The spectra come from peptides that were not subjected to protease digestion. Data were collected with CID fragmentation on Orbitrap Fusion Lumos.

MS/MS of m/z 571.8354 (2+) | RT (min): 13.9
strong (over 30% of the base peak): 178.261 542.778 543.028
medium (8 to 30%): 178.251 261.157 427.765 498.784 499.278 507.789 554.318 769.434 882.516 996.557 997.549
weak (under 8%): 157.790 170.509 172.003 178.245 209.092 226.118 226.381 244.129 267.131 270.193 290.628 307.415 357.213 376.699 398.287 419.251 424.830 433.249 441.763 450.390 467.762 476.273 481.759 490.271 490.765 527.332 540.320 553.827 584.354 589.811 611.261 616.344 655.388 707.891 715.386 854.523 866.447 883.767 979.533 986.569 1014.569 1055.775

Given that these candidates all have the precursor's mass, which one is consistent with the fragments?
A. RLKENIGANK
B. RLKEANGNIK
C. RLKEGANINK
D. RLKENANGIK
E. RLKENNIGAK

C, RLKEGANINK. Totals of matched b and y ions: 10 for A, 8 for B, 13 for C, 7 for D and 7 for E.

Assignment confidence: 99%
Fragment assignments: b(9)(2+) at 498.784, b(8) at 882.516, b(7) at 769.434, y(2) at 261.157, b(9) at 996.557, a(8) at 854.523, b(9)-NH3(2+) at 490.271, b(3) at 398.287, b(4) at 527.332, b(6) at 655.388, b(8)-NH3(2+) at 433.249, y(6) at 616.344, b(8)(2+) at 441.763, y(2)-NH3 at 244.129, b(2) at 270.193, y(9) at 986.569, b(9)-NH3 at 979.533, b(5) at 584.354, y(3)-NH3 at 357.213